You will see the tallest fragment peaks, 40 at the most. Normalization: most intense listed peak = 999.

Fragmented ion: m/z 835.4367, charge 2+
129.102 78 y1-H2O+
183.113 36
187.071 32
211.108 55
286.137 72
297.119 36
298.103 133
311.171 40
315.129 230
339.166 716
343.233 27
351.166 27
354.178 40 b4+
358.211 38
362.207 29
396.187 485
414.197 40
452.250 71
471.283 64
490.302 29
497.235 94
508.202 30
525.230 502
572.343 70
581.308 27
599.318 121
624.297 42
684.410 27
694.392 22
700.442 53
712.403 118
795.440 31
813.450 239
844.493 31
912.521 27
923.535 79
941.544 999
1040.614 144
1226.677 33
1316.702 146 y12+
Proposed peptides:
  APGQPPAFASWTAIQK - low, 60%

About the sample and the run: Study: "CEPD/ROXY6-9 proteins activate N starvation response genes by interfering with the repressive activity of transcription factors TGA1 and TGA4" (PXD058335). This sample is of Arabidopsis thaliana origin. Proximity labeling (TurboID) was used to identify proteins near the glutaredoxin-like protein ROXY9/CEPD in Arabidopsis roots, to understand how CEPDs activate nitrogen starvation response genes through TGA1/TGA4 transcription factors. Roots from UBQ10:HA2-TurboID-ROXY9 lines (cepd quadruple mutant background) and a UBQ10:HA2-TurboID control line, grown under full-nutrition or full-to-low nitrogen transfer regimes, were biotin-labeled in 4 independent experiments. Recorded for this sample: strain: Col-0; material: root; treatment: biotin 150 µM, 1 h; extract: streptavidin pull-down of biotinylated proteins. Proteins were subjected to digestion with trypsin. Mass spectrometer: Q Exactive HF. Peaks come from MaxQuant's processed lists, in which most multiply charged fragments are given as 1+.